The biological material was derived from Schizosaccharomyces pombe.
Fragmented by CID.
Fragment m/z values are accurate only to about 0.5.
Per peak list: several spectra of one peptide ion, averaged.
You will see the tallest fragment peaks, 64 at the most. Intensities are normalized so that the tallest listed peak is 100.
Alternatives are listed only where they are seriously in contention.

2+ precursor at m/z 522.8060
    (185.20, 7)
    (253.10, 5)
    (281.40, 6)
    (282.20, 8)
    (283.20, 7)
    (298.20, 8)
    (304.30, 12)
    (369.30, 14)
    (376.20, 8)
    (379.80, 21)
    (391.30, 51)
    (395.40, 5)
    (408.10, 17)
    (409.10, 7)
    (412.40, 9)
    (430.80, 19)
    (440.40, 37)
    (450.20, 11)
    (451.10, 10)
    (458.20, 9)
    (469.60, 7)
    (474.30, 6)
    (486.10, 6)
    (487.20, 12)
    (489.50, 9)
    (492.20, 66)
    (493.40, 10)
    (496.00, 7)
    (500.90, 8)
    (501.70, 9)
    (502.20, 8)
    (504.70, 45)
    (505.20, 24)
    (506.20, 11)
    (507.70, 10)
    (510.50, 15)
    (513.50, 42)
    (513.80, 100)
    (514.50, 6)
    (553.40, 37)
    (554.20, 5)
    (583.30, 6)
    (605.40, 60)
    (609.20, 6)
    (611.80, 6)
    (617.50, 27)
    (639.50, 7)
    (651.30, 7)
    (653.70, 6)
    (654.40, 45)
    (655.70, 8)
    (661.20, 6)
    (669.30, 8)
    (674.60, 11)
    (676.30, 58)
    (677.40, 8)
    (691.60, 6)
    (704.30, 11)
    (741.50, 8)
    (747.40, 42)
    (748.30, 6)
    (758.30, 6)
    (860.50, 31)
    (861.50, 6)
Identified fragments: b2 at 185.20, b3 at 298.20, y2 at 304.30, b4 at 369.30, y3 at 391.30, y8²⁺ at 430.80, b5 at 440.40, y4-H2O at 474.30, y4 at 492.20, y4 isotope at 493.40, p-H2O²⁺ at 513.80, b6 at 553.40, y5 at 605.40, b7 at 654.40, y6 at 676.30, y6 isotope at 677.40, b8 at 741.50, y7 at 747.40, y7 isotope at 748.30, y8 at 860.50, y8 isotope at 861.50
Proposed sequence: ALLAAITSER
Confidence: high
Protein match: ADP-ribosylation factor guanine nucleotide-exchange factor sec71 (sec71, Q9UT02)